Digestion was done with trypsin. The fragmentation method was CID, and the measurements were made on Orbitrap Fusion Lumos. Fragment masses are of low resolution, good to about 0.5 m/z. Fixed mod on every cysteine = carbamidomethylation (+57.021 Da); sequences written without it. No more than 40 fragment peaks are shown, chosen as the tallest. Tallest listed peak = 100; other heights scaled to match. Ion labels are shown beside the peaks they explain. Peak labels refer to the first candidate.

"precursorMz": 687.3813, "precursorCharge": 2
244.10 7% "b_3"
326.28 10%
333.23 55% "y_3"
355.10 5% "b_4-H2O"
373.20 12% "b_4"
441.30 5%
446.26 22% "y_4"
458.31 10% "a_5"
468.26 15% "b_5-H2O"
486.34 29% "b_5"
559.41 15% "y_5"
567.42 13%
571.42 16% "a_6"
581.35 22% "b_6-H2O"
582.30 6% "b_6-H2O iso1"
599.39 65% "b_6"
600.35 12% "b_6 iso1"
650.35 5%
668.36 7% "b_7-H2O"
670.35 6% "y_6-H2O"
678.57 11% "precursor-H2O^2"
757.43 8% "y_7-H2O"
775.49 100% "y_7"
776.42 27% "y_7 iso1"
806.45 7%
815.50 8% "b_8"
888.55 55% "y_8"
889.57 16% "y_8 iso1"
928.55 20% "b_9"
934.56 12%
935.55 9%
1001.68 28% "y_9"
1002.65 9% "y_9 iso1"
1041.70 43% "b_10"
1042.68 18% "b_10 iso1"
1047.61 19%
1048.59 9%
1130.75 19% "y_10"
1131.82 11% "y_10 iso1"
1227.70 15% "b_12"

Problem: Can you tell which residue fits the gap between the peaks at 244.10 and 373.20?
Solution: The residue matching the gap of 129.10 is glutamate (E), residue mass 129.04.

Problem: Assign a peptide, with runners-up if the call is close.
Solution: SGVELLSEILGEK
Match probability: 99%

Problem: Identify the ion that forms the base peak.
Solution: m/z 775.49 is y_7: the last 7 residues (SEILGEK), charge 1+.

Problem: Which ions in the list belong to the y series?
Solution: y3, y4, y5, y7, y8, y9 and y10.

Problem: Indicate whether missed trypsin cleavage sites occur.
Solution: Missed sites: 0.

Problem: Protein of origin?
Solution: Glycerol-3-phosphate dehydrogenase (H641_02763, U1FD97), residues 99 to 111; number of other genes with the same peptide: 1.